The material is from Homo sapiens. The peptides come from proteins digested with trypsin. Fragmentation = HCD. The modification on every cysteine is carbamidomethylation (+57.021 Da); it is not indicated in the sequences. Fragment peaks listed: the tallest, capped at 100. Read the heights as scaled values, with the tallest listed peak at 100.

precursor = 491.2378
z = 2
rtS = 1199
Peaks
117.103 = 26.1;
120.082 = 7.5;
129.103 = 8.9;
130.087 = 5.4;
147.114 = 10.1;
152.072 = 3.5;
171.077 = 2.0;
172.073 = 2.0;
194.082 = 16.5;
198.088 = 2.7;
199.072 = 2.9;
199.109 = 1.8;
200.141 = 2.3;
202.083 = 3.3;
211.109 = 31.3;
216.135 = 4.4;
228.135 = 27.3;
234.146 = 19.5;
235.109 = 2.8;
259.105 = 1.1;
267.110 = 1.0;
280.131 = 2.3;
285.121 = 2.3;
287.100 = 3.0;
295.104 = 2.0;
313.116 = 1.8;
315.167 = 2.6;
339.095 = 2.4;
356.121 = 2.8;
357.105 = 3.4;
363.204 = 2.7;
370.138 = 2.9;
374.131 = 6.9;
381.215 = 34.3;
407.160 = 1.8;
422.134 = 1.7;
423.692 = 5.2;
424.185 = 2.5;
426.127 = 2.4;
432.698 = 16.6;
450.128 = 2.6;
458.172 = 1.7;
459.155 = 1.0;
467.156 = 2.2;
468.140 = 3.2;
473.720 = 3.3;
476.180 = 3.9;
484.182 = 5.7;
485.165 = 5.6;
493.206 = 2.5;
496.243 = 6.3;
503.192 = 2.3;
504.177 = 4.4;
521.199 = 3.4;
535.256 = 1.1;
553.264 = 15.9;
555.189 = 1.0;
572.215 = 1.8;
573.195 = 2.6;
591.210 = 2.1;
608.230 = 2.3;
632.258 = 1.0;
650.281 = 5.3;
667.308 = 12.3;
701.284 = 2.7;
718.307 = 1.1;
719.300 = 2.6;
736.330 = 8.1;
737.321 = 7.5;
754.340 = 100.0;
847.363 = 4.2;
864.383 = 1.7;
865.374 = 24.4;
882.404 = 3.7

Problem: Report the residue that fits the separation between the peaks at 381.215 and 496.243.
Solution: For a gap of 115.028, the match is aspartate (D), with residue mass 115.027.

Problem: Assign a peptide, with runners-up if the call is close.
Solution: VQSNGDFSK
Est. probability: 99%

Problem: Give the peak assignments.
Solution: 754.340 y(7) | 381.215 y(3) | 211.109 b(2)-NH3 | 228.135 b(2) | 865.374 y(8)-NH3 | 234.146 y(2) | 432.698 y(8)-H2O 2+ | 553.264 y(5) | 667.308 y(6) | 147.114 y(1) | 129.103 y(1)-H2O | 736.330 y(7)-H2O | 120.082 imm. F | 374.131 internal SNGD | 496.243 y(4) | 130.087 y(1)-NH3 | 650.281 y(6)-NH3 | 216.135 y(2)-H2O | 882.404 y(8) | 202.083 internal SN | 287.100 internal NGD | 235.109 internal FS | 363.204 y(3)-H2O | 315.167 b(3) | 200.141 a(2) | 172.073 internal NG | 407.160 internal GDFS | 864.383 y(8)-H2O | 535.256 y(5)-H2O | 259.105 internal SNG

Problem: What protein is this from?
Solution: Zinc finger and BTB domain-containing protein 39 (ZBTB39, O15060), residues 249 to 257.

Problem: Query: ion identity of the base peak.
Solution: m/z 754.340 corresponds to y(7), i.e. the last 7 residues (SNGDFSK), charge 1+.